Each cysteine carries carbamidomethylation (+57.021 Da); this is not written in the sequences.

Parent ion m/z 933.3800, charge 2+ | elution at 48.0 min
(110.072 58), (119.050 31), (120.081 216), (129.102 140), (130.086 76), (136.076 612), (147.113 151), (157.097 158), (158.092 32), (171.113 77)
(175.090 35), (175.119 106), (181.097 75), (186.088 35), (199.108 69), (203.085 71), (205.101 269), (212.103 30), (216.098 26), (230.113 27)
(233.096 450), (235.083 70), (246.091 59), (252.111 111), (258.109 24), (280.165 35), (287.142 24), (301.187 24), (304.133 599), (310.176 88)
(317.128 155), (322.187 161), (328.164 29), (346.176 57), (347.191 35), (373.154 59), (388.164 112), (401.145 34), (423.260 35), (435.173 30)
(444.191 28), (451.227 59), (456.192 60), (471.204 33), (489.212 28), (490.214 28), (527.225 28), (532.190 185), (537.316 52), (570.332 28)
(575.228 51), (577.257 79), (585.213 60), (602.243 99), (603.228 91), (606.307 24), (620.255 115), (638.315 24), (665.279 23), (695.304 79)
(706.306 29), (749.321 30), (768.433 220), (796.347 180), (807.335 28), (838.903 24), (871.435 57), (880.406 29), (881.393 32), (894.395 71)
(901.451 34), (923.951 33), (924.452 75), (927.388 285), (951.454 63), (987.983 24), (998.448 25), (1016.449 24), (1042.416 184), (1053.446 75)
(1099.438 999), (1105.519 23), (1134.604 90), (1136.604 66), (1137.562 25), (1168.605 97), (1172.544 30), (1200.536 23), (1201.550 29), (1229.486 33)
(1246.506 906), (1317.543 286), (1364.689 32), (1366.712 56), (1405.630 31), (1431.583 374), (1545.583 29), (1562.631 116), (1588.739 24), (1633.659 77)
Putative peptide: TMAMNAFGDMTN(+0.98)EEFR (confidence 99%)
Modifications: deamidation on N12; Formula: C77H116N20O28S3; Intensity explained: 61%; Cleavages seen: 13 of 15; Neutral mass: 1864.745 Da; Order taken from the database: T1-M2, N12-E13
Assignments: 120.081 [Imm-F] | 158.092 [y1-NH3] | 175.090 [int MA-CO] | 175.119 [y1] | 186.088 [int NA] | 203.085 [int MA] | 205.101 [a2] | 233.096 [b2] | 246.091 [int MN] | 304.133 [b3] | 317.128 [int AMN] | 322.187 [y2] | 388.164 [int AMNA] | 435.173 [b4] | 451.227 [y3] | 532.190 [b5-NH3] | 602.243 [b6-H2O] | 603.228 [b6-NH3] | 620.255 [b6] | 695.304 [y5] | 749.321 [b7-H2O] | 796.347 [y6] | 927.388 [y7] | 1042.416 [y8] | 1099.438 [y9] | 1229.486 [y10-NH3] | 1246.506 [y10] | 1317.543 [y11] | 1431.583 [y12] | 1545.583 [y13-NH3] | 1562.631 [y13] | 1633.659 [y14]

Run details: Organism: Homo sapiens. Fragmentation technique: HCD.